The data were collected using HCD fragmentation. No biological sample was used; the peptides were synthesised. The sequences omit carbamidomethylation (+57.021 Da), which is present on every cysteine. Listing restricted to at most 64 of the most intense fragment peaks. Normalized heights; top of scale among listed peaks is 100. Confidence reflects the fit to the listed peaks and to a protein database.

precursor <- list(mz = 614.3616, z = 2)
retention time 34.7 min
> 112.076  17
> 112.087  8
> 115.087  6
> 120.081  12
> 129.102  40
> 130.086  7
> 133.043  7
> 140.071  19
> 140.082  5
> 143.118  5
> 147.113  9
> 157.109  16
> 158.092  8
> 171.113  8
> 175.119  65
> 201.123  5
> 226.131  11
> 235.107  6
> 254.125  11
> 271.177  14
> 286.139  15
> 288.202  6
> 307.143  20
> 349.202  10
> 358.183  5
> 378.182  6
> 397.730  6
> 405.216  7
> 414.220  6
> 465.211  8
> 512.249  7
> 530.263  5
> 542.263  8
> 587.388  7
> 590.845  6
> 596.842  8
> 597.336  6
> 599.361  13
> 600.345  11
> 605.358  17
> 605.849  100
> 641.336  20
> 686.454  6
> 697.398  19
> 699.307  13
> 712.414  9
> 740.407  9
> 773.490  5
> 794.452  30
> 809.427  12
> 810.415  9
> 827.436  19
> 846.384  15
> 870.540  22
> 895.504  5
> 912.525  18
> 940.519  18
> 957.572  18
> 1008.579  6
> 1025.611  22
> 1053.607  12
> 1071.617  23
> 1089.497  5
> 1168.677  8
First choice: NSRPSVVSLLR
Est. probability: 95%
Modified residues: none
Elemental formula: C52H94N18O16
Calculated mass: 1226.7095 Da
Precursor mass error: -0.7 ppm
Backbone bonds with an ion: 8 of 10
Order taken from the database: N1-R3
What each peak is: 175.12 is y1+; 288.20 is y2+; 587.39 is y5+; 686.45 is y6+; 773.49 is y7+; 870.54 is y8+; 358.18 is b3+; 542.26 is b5+; 641.34 is b6+; 740.41 is b7+; 827.44 is b8+; 414.22 is b8++; 940.52 is b9+; 1053.61 is b10+; 157.11 is y1-H2O+; 158.09 is y1-NH3+; 271.18 is y2-NH3+; 809.43 is b8-H2O+; 810.42 is b8-NH3+; 405.22 is b8-H2O++; 712.41 is a7+; 912.53 is a9+; 1025.61 is a10+; 605.36 is prec-H2O++; 605.85 is prec-NH3++; 201.12 is int. SL; 112.09 is imm R-NH3